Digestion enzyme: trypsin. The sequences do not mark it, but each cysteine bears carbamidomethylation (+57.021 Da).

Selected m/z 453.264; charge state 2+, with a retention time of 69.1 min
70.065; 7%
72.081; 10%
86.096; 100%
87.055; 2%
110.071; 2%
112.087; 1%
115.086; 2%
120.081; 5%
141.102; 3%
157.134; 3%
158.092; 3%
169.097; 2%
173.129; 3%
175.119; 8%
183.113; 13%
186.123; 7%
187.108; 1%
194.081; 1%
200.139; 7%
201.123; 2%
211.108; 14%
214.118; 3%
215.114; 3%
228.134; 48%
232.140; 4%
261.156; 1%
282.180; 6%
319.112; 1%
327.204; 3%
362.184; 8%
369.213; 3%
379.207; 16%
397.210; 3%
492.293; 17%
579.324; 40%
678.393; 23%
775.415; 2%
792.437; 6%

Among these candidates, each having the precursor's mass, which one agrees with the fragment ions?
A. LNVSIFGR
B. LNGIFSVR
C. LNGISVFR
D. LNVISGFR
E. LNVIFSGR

Result: A, LNVSIFGR. The matched b and y ions number 9 for A, 4 for B, 4 for C, 7 for D and 7 for E.

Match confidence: very high, 99%
Assignments:
72.08	immonium V
86.10	immonium L/I
87.06	immonium N
112.09	immonium R-NH3
120.08	immonium F
158.09	y1-NH3+
169.10	int. VS-H2O
173.13	int. SI-CO
175.12	y1+
183.11	int. SI-H2O
186.12	int. NV-CO
187.11	int. VS
200.14	a2+
201.12	int. SI
211.11	b2-NH3+
214.12	int. NV
215.11	y2-NH3+
228.13	b2+
232.14	y2+
327.20	b3+
362.18	y3-NH3+
379.21	y3+
397.21	b4-NH3+
492.29	y4+
579.32	y5+
678.39	y6+
775.42	y7-NH3+
792.44	y7+